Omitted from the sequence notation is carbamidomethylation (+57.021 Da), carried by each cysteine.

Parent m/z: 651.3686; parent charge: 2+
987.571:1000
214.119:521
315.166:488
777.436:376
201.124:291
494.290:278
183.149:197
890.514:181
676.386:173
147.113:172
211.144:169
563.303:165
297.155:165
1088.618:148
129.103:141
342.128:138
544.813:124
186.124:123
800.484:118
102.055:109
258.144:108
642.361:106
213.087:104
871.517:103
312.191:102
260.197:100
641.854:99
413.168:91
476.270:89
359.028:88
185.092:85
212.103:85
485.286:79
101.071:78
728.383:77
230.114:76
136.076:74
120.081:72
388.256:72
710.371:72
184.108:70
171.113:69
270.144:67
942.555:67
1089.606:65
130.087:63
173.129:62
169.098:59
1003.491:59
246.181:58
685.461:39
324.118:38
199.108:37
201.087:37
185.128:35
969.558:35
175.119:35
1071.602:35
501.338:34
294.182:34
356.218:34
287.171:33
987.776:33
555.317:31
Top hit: GGVTPLTLSSELK (0.99)
Modifications: none
Formula: C57H100N14O20
Calculated monoisotopic mass: 1300.7238 Da
Error: -0.9 ppm
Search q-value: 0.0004
Observed mass: 1300.723 Da
Order not shown by the fragments: G1-V3, S10-E11
Peak annotations:
- y1, 147.113
- y2, 260.197
- y4, 476.270
- y5, 563.303
- y6, 676.386
- y7, 777.436
- y8, 890.514
- y9, 987.571
- y9²⁺, 494.290
- y10, 1088.618
- y10²⁺, 544.813
- b3, 214.119
- b4, 315.166
- y1-H2O, 129.103
- y1-NH3, 130.087
- y9-H2O, 969.558
- y9-H2O²⁺, 485.286
- y10-NH3, 1071.602
- b4-H2O, 297.155
- a3, 186.124
- a4, 287.171
- prec-H2O²⁺, 642.361
- TP-CO internal, 171.113
- VT-CO internal, 173.129
- PL-CO internal, 183.149
- TP internal, 199.108
- VT internal, 201.124
- PL internal, 211.144
- GVT internal, 258.144
- TPL-H2O internal, 294.182
- TPL internal, 312.191
- imm(E), 102.055

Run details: Organism(s): Caulobacter vibrioides. Experimental condition: strain: NA1000 derivative; material: cells; extract: anti-FLAG co-immunoprecipitation after formaldehyde crosslinking. The proteins underwent trypsin digestion. Note that the data were acquired on Q Exactive Plus with HCD fragmentation.